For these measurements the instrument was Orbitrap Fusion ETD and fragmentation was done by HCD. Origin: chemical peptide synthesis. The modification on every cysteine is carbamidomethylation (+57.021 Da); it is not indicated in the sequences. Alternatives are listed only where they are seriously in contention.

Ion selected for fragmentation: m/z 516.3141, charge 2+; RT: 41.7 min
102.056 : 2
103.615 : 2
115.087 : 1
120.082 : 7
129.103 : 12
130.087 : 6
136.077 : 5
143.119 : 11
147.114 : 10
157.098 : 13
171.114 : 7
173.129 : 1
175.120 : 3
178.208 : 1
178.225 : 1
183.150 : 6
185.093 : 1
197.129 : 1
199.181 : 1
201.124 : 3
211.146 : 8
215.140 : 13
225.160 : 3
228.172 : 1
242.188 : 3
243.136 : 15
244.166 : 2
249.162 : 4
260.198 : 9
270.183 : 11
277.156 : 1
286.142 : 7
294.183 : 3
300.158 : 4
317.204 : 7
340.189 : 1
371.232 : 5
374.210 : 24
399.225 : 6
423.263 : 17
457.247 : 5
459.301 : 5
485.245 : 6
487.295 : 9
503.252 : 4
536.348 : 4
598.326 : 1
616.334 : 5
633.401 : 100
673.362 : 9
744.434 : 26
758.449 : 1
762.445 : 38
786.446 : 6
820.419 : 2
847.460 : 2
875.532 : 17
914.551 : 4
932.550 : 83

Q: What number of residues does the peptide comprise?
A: The peptide has 9 residues.

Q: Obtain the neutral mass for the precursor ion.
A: With 1.00728 as the proton mass, (m/z − 1.00728) × 2 = 1030.614 Da.

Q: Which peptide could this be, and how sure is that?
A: VGIEPLYIK [secure, 99%]

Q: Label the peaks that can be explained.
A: immonium E (102.056), a2+ (129.103), y1-NH3+ (130.087), immonium Y (136.077), GI-CO internal (143.119), y1+ (147.114), b2+ (157.098), GI internal (171.114), PL-CO internal (183.150), PL internal (211.146), IE-CO internal (215.140), a3+ (242.188), IE internal (243.136), LY-CO internal (249.162), y2+ (260.198), b3+ (270.183), LY internal (277.156), GIE internal (300.158), y5++ (317.204), IEP internal (340.189), a4+ (371.232), PLY internal (374.210), b4+ (399.225), y3+ (423.263), PLYI internal (487.295), EPLY internal (503.252), y4+ (536.348), y5+ (633.401), y6-H2O+ (744.434), y6+ (762.445), y7+ (875.532), y8+ (932.550)

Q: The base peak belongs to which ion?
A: mz=633.401; ion=y5+; description=the last 5 residues (PLYIK), charge 1+

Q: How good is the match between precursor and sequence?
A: We calculate m/z 516.3104, so the error is +7.1 ppm.

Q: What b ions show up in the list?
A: b2, b3 and b4.

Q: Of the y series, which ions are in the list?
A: y1, y2, y3, y4, y5, y6, y7 and y8.